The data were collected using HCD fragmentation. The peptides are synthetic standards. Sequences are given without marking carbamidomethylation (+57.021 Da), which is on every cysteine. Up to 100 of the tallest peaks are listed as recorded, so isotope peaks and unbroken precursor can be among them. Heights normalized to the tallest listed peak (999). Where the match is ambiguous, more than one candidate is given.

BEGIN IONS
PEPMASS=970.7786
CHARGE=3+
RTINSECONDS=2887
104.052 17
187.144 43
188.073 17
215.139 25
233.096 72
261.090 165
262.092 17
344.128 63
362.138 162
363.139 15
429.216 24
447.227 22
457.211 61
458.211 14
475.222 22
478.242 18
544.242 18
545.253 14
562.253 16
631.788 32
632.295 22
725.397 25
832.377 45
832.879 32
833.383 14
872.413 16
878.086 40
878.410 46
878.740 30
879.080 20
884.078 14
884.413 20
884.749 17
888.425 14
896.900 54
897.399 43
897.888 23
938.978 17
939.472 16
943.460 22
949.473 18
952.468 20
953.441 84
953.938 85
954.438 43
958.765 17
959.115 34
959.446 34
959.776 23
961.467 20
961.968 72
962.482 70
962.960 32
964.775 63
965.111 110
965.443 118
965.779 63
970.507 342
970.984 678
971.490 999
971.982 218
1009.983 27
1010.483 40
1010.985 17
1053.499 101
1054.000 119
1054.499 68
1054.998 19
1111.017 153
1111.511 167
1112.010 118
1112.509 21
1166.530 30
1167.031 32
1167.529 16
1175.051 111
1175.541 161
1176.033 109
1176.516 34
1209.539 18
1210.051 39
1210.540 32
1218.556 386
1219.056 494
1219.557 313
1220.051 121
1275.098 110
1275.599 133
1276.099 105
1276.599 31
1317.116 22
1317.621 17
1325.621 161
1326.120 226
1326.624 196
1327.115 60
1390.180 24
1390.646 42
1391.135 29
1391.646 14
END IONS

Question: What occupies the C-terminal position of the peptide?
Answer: Arginine, symbol R.

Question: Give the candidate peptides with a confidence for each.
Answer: {"METLSQDSLLECQICFNYYSPRR": "99%"}

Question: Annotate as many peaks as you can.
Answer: 478.24 -> y7²⁺, 631.79 -> y9²⁺, 832.38 -> y12²⁺, 896.90 -> y13²⁺, 953.44 -> y14²⁺, 1009.98 -> y15²⁺, 1053.50 -> y16²⁺, 1111.02 -> y17²⁺, 1175.05 -> y18²⁺, 1218.56 -> y19²⁺, 1275.10 -> y20²⁺, 1325.62 -> y21²⁺, 884.08 -> y21³⁺, 261.09 -> b2, 362.14 -> b3, 475.22 -> b4, 562.25 -> b5, 1166.53 -> y18-NH3²⁺, 1209.54 -> y19-H2O²⁺, 1210.05 -> y19-NH3²⁺, 1317.12 -> y21-NH3²⁺, 344.13 -> b3-H2O, 457.21 -> b4-H2O, 544.24 -> b5-H2O, 233.10 -> a2, 447.23 -> a4, 964.78 -> precursor-H2O³⁺, 187.14 -> internal TL-CO, 215.14 -> internal TL, 104.05 -> imm M, 262.09 -> b2 M+1, 363.14 -> b3 M+1, 458.21 -> b4-H2O M+1, 632.30 -> y9²⁺ M+1, 832.88 -> y12²⁺ M+1, 833.38 -> y12²⁺ M+2, 884.41 -> y21³⁺ M+1, 884.75 -> y21³⁺ M+2, 897.40 -> y13²⁺ M+1, 953.94 -> y14²⁺ M+1, 954.44 -> y14²⁺ M+2, 965.11 -> precursor-H2O³⁺ M+1, 965.44 -> precursor-H2O³⁺ M+2, 965.78 -> precursor-H2O³⁺ M+3, 1010.48 -> y15²⁺ M+1, 1010.99 -> y15²⁺ M+2, 1054.00 -> y16²⁺ M+1, 1054.50 -> y16²⁺ M+2, 1055.00 -> y16²⁺ M+3, 1111.51 -> y17²⁺ M+1, 1112.01 -> y17²⁺ M+2, 1112.51 -> y17²⁺ M+3, 1167.03 -> y18-NH3²⁺ M+1, 1167.53 -> y18-NH3²⁺ M+2, 1219.06 -> y19²⁺ M+1, 1219.56 -> y19²⁺ M+2, 1220.05 -> y19²⁺ M+3, 1275.60 -> y20²⁺ M+1, 1276.10 -> y20²⁺ M+2, 1276.60 -> y20²⁺ M+3, 1317.62 -> y21-NH3²⁺ M+1, 1326.12 -> y21²⁺ M+1, 1326.62 -> y21²⁺ M+2, 1327.12 -> y21²⁺ M+3